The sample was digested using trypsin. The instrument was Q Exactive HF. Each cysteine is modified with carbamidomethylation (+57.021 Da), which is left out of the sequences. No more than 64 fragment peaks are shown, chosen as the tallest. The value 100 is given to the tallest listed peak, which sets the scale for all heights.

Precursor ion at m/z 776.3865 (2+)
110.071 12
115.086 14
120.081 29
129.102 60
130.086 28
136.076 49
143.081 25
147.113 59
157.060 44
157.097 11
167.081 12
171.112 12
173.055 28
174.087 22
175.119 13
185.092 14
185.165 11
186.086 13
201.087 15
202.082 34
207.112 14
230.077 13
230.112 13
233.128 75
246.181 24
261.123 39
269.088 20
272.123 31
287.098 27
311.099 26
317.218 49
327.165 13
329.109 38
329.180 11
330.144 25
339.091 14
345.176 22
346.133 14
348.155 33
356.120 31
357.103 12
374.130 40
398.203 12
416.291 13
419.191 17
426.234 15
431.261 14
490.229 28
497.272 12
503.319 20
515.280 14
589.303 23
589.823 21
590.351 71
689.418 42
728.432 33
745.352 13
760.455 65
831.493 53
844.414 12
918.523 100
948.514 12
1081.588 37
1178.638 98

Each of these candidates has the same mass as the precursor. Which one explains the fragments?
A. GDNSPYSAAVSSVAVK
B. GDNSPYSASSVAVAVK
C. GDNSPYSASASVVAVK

(A)
Match counts for b and y ions: 16 for A, 13 for B and 13 for C.

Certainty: confident
Annotated peaks: 115.09: AA-CO internal, 129.10: y1-H2O, 130.09: y1-NH3, 136.08: imm. Y, 143.08: AA internal, 147.11: y1, 157.10: SP-CO internal, 167.08: SP-H2O internal, 171.11: AV internal, 173.06: b2, 174.09: NS-CO internal, 185.09: SP internal, 202.08: NS internal, 230.08: DN internal, 230.11: SAA internal, 233.13: PY-CO internal, 246.18: y2, 261.12: PY internal, 269.09: b3-H2O, 287.10: b3, 317.22: y3, 329.18: SAAV internal, 330.14: SPY-H2O internal, 345.18: AVSS internal, 346.13: a4, 348.16: SPY internal, 356.12: b4-H2O, 357.10: b4-NH3, 374.13: b4, 416.29: y4, 419.19: PYSA internal, 490.23: PYSAA internal, 503.32: y5, 589.82: y12 2+, 590.35: y6, 689.42: y7, 760.46: y8, 831.49: y9, 918.52: y10, 1081.59: y11, 1178.64: y12